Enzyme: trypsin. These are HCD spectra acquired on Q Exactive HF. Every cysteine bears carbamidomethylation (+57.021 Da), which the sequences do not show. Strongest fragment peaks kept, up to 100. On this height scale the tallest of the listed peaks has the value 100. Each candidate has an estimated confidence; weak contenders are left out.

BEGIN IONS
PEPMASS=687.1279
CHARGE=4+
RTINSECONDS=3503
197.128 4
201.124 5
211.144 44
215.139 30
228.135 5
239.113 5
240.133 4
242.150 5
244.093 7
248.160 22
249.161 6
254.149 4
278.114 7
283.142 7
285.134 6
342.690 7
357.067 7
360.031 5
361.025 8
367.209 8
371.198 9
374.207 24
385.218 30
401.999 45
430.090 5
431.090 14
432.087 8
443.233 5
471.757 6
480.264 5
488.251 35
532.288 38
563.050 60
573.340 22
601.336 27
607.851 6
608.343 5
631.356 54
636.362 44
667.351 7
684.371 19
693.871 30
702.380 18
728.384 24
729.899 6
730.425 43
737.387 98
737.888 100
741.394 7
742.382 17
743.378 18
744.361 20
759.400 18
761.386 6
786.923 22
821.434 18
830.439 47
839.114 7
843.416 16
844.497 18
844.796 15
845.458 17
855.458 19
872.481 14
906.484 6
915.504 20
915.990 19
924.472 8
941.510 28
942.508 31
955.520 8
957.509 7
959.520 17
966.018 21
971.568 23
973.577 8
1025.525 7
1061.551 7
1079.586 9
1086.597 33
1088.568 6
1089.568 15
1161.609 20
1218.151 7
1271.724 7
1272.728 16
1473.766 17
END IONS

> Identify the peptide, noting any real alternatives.
TIPLYNLTGLSVSN(+0.98)GKDQLVVFHTK (99%)

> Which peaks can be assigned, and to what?
| m/z | ion |
|---|---|
| 248.160 | y2 |
| 385.218 | y3 |
| 532.288 | y4 |
| 631.356 | y5 |
| 730.425 | y6 |
| 971.568 | y8 |
| 1086.597 | y9 |
| 607.851 | y10^2 |
| 1271.724 | y11 |
| 636.362 | y11^2 |
| 693.871 | y12^2 |
| 1473.766 | y13 |
| 737.387 | y13^2 |
| 786.923 | y14^2 |
| 915.504 | y17^2 |
| 966.018 | y18^2 |
| 1079.586 | y20^2 |
| 215.139 | b2 |
| 702.380 | b6 |
| 1272.728 | b12 |
| 830.439 | b16^2 |
| 367.209 | y3-18 |
| 728.384 | y13-18^2 |
| 906.484 | y17-18^2 |
| 957.509 | y18-17^2 |
| 197.128 | b2-18 |
| 684.371 | b6-18 |
| 955.520 | b9-18 |
| 821.434 | b16-18^2 |
| 201.124 | int(LS) |
| 211.144 | int(IP) |
| 228.135 | int(NL) |
| 239.113 | int(HT) |
| 242.150 | int(QL) |
| 244.093 | int(DQ) |
| 278.114 | int(YN) |
| 285.134 | int(FH) |
| 374.207 | int(PLY) |
| 488.251 | int(PLYN) |
| 601.336 | int(PLYNL) |
| 737.888 | y13^2 13C |

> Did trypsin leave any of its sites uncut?
Cleavage was missed after K16, for a total of 1.